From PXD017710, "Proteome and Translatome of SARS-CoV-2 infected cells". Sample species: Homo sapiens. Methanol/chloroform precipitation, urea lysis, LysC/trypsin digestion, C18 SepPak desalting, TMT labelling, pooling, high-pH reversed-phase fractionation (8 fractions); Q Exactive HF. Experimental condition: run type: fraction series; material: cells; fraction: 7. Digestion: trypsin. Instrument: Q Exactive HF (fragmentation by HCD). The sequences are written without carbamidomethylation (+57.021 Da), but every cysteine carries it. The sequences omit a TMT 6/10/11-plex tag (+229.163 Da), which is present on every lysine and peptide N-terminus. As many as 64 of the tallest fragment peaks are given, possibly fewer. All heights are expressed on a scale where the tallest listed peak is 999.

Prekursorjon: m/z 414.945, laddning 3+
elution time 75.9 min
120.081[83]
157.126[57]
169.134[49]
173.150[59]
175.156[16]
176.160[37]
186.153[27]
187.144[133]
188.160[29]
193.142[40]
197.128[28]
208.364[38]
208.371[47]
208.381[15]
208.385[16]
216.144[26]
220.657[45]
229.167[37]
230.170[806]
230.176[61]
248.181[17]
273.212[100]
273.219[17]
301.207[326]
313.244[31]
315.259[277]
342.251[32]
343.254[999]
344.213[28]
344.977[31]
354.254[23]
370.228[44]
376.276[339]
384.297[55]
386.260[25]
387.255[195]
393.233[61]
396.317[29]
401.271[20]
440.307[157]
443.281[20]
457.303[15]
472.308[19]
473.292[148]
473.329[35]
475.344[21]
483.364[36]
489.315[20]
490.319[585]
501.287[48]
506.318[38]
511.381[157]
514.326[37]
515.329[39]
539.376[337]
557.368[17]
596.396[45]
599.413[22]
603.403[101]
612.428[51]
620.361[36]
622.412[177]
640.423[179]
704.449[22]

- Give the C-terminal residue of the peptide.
  Lysine, symbol K.

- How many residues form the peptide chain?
  7 residues.

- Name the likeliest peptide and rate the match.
  LPVTINK
ID confidence: 99%
Other contenders: n/a

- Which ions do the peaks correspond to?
  y1+ at 376.276; y2+ at 490.319; y3+ at 603.403; y4+ at 704.449; b1+ at 343.254; b2+ at 440.307; b3+ at 539.376; b4+ at 640.423; y2-H2O+ at 472.308; y2-NH3+ at 473.292; y4-NH3++ at 344.213; b4-H2O+ at 622.412; a1+ at 315.259; a3+ at 511.381; a4+ at 612.428; internal-PV-CO at 169.134; internal-PV at 197.128; intact tag at 230.170